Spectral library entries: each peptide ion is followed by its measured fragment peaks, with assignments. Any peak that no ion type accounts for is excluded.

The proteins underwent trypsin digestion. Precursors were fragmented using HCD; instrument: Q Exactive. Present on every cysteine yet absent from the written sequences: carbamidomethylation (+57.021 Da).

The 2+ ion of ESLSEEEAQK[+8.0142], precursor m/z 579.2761
m/z = 101.071; ab = 14; ion = imm. Q
m/z = 102.056; ab = 45; ion = a(1)
m/z = 137.117; ab = 90; ion = y(1)-H2O
m/z = 155.127; ab = 48; ion = y(1)
m/z = 173.130; ab = 47; ion = int. SL-CO
m/z = 189.087; ab = 57; ion = a(2)
m/z = 199.071; ab = 88; ion = b(2)-H2O
m/z = 201.123; ab = 15; ion = int. SL
m/z = 217.082; ab = 60; ion = b(2)
m/z = 259.095; ab = 16; ion = int. EE
m/z = 266.159; ab = 24; ion = y(2)-NH3
m/z = 283.186; ab = 18; ion = y(2)
m/z = 354.224; ab = 27; ion = y(3)
m/z = 612.306; ab = 59; ion = y(5)
m/z = 741.350; ab = 49; ion = y(6)
m/z = 828.379; ab = 100; ion = y(7)
Assignment confidence: 0.99

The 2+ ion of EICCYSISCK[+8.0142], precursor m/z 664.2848
m/z = 102.056; ab = 14; ion = a(1)
m/z = 133.044; ab = 89; ion = imm. C(cam)
m/z = 136.076; ab = 60; ion = imm. Y
m/z = 137.117; ab = 48; ion = y(1)-H2O
m/z = 155.128; ab = 42; ion = y(1)
m/z = 215.140; ab = 100; ion = a(2)
m/z = 243.136; ab = 13; ion = b(2)
m/z = 315.157; ab = 41; ion = y(2)
m/z = 385.152; ab = 20; ion = b(3)-H2O
m/z = 402.190; ab = 75; ion = y(3)
m/z = 602.304; ab = 18; ion = y(5)
m/z = 765.367; ab = 26; ion = y(6)
m/z = 1085.429; ab = 19; ion = y(8)
Assignment confidence: 0.99

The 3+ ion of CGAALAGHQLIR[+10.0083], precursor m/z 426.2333
m/z = 101.072; ab = 20; ion = imm. Q
m/z = 110.072; ab = 100; ion = imm. H
m/z = 115.087; ab = 10; ion = int. AA-CO
m/z = 129.066; ab = 25; ion = int. GA
m/z = 133.043; ab = 62; ion = a(1)
m/z = 143.082; ab = 9; ion = int. AA
m/z = 167.093; ab = 7; ion = int. GH-CO
m/z = 185.128; ab = 100; ion = y(1)
m/z = 190.065; ab = 18; ion = a(2)
m/z = 195.088; ab = 14; ion = int. GH
m/z = 200.103; ab = 31; ion = int. GAA
m/z = 218.060; ab = 36; ion = b(2)
m/z = 242.150; ab = 4; ion = int. QL
m/z = 256.166; ab = 15; ion = int. AAL
m/z = 266.125; ab = 10; ion = int. HQ
m/z = 289.097; ab = 35; ion = b(3)
m/z = 298.213; ab = 17; ion = y(2)
m/z = 313.187; ab = 10; ion = int. GAAL
m/z = 323.147; ab = 4; ion = int. GHQ
m/z = 338.710; ab = 38; ion = y(5)++
m/z = 355.233; ab = 19; ion = int. QLI
m/z = 358.707; ab = 4; ion = y(6)-NH3++
m/z = 360.134; ab = 7; ion = b(4)
m/z = 367.223; ab = 21; ion = y(6)++
m/z = 402.741; ab = 51; ion = y(7)++
m/z = 411.297; ab = 25; ion = y(3)
m/z = 420.557; ab = 7; ion = prec-NH3+++
m/z = 450.771; ab = 3; ion = y(8)-NH3++
m/z = 459.282; ab = 24; ion = y(8)++
m/z = 492.292; ab = 14; ion = int. HQLI
m/z = 494.800; ab = 17; ion = y(9)++
m/z = 522.329; ab = 8; ion = y(4)-NH3
m/z = 539.356; ab = 59; ion = y(4)
m/z = 558.830; ab = 4; ion = y(11)++
m/z = 676.415; ab = 19; ion = y(5)
m/z = 733.436; ab = 51; ion = y(6)
m/z = 804.471; ab = 64; ion = y(7)
m/z = 917.553; ab = 9; ion = y(8)
Assignment confidence: 0.99

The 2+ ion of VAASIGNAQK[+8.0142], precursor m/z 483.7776
m/z = 101.072; ab = 4; ion = imm. Q
m/z = 115.087; ab = 5; ion = int. AA-CO
m/z = 131.082; ab = 5; ion = int. AS-CO
m/z = 137.117; ab = 15; ion = y(1)-H2O
m/z = 141.066; ab = 2; ion = int. AS-H2O
m/z = 143.081; ab = 6; ion = int. AA
m/z = 143.118; ab = 88; ion = a(2)
m/z = 155.128; ab = 9; ion = y(1)
m/z = 159.077; ab = 7; ion = int. AS
m/z = 171.113; ab = 100; ion = b(2)
m/z = 172.072; ab = 2; ion = int. GN
m/z = 173.129; ab = 9; ion = int. SI-CO
m/z = 183.113; ab = 2; ion = int. SI-H2O
m/z = 200.104; ab = 2; ion = int. AQ
m/z = 201.124; ab = 6; ion = int. SI
m/z = 212.104; ab = 2; ion = int. AAS-H2O
m/z = 230.113; ab = 2; ion = int. AAS
m/z = 242.150; ab = 13; ion = b(3)
m/z = 243.109; ab = 6; ion = int. GNA
m/z = 265.175; ab = 5; ion = y(2)-H2O
m/z = 266.160; ab = 8; ion = y(2)-NH3
m/z = 283.187; ab = 15; ion = y(2)
m/z = 311.171; ab = 9; ion = b(4)-H2O
m/z = 319.690; ab = 2; ion = y(6)++
m/z = 329.182; ab = 6; ion = b(4)
m/z = 354.225; ab = 13; ion = y(3)
m/z = 371.168; ab = 2; ion = int. GNAQ
m/z = 468.263; ab = 6; ion = y(4)
m/z = 508.261; ab = 5; ion = y(5)-NH3
m/z = 525.288; ab = 48; ion = y(5)
m/z = 596.311; ab = 2; ion = b(7)-NH3
m/z = 621.345; ab = 2; ion = y(6)-NH3
m/z = 638.372; ab = 20; ion = y(6)
m/z = 708.376; ab = 2; ion = y(7)-NH3
m/z = 725.403; ab = 32; ion = y(7)
m/z = 778.433; ab = 4; ion = y(8)-H2O
m/z = 779.412; ab = 6; ion = y(8)-NH3
m/z = 796.441; ab = 59; ion = y(8)
m/z = 850.448; ab = 2; ion = y(9)-NH3
m/z = 867.481; ab = 27; ion = y(9)
Assignment confidence: 0.99

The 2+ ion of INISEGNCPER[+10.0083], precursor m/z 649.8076
m/z = 102.056; ab = 6; ion = imm. E
m/z = 185.127; ab = 11; ion = y(1)
m/z = 200.140; ab = 26; ion = a(2)
m/z = 228.135; ab = 100; ion = b(2)
m/z = 275.080; ab = 6; ion = int. NC
m/z = 411.223; ab = 10; ion = y(3)
m/z = 742.314; ab = 33; ion = y(6)
m/z = 871.367; ab = 18; ion = y(7)
m/z = 958.389; ab = 82; ion = y(8)
m/z = 1071.469; ab = 39; ion = y(9)
m/z = 1185.509; ab = 9; ion = y(10)
Assignment confidence: 0.99